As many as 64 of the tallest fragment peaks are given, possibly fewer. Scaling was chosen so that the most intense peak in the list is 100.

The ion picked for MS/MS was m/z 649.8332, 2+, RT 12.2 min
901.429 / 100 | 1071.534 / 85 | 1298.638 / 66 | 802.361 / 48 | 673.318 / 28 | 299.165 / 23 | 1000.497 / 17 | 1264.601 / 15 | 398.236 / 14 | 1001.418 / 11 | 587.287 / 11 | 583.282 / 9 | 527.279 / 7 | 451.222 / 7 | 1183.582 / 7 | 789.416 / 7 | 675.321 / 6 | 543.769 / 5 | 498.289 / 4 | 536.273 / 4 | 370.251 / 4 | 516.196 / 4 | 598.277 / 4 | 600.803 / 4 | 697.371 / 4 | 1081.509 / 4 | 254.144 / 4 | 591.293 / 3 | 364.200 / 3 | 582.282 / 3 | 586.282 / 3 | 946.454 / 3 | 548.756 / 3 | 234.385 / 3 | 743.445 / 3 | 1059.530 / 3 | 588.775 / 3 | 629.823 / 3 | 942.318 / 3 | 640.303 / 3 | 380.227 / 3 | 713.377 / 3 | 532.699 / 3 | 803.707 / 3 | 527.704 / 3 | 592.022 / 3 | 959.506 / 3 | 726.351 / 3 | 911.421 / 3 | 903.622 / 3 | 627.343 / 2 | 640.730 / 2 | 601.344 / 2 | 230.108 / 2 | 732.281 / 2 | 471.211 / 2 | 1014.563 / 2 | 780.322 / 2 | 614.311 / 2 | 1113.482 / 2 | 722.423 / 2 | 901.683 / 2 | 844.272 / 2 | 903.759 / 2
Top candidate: VQAVVESPQGER
Assignment confidence: 99%
Elemental formula: C54H91N17O20
Calculated monoisotopic mass: 1297.6626 Da
Explained intensity: 56%
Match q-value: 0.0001
Observed mass: 1297.652 Da
Peak annotations:
b3 299.17
b4-H2O 380.23
b4 398.24
y8²⁺ 451.22
y10²⁺ 536.27
y11-H2O²⁺ 591.29
y6 673.32
b7 713.38
y7 802.36
y8 901.43
y9 1000.50
y10 1071.53

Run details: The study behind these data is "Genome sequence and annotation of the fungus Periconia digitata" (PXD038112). Origin (species): Periconia digitata. Sample details: strain: Y3 (CNCM I-4278); material: mycelium. Protein digestion was performed with trypsin. Spectra were acquired on timsTOF Pro.